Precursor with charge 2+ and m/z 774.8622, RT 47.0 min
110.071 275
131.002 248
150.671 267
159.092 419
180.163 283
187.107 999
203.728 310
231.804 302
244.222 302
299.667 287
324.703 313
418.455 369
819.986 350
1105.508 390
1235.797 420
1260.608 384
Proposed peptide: VSWADGGQHSSIHPA
Confidence: possible
Neutral mass: 1547.710 Da
Annotated peaks: immonium H = 110.071, immonium W = 159.092, b2 = 187.107, y11 = 1105.508

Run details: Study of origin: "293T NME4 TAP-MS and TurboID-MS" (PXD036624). Sample origin: Homo sapiens. The sample: strain: HEK293T; material: cells; treatment: bait: NME4. Proteins were proteolysed with trypsin. Instrument: Q Exactive HF; fragmentation: HCD.